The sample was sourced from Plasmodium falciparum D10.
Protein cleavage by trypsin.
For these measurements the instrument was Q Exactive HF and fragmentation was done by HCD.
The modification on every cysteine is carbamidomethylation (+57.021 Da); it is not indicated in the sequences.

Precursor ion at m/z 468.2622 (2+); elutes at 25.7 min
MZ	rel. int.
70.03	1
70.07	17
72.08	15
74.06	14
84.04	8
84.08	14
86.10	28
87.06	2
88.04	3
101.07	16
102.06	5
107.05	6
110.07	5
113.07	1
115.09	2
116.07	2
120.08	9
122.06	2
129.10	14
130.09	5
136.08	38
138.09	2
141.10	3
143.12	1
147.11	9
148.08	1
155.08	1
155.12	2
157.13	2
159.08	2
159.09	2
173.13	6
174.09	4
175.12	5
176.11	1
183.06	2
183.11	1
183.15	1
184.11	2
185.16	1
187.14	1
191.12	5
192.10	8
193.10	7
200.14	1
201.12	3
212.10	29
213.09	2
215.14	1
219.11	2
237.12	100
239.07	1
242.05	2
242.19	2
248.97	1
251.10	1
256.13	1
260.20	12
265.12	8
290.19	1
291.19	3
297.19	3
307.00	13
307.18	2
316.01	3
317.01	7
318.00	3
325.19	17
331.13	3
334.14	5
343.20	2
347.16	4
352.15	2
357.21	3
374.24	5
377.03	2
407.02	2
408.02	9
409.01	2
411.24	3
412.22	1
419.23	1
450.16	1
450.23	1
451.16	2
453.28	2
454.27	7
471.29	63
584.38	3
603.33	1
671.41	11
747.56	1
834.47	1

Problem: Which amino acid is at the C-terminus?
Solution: Lysine [K].

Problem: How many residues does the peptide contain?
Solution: 8 residues in total.

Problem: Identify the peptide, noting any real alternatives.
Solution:
  TYSIPNLK	firm

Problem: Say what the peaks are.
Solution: a2+ (237.12); y4+ (471.29); Y immonium (136.08); internal-PN (212.10); L/I immonium (86.10); P immonium (70.07); internal-IPN (325.19); y1-H2O+ (129.10); a1+ (74.06); K-NH3 immonium (84.08); y2+ (260.20); y6+ (671.41); y1+ (147.11); b2+ (265.12); y4-NH3+ (454.27); internal-SI-CO (173.13); b3-H2O+ (334.14); y1-NH3+ (130.09); y3+ (374.24); y3-NH3+ (357.21); y5+ (584.38); internal-SI (201.12); N immonium (87.06); internal-PN-CO (184.11); b3+ (352.15); y2-H2O+ (242.19); y4-H2O+ (453.28); internal-SI-H2O (183.11); internal-YS (251.10); internal-SIPN (412.22); y7+ (834.47)

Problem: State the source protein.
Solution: Rhoptry-associated protein 2 (RAP2, Q9U432), residues 323 to 330; it is shared, with other genes numbering 9.

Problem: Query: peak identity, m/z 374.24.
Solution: m/z 374.24 is due to y3+, that is, the last 3 residues (NLK), charge 1+.

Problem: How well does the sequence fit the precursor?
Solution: The deviation from the calculated m/z of 468.2635 is -2.7 ppm.

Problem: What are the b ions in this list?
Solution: b2 and b3.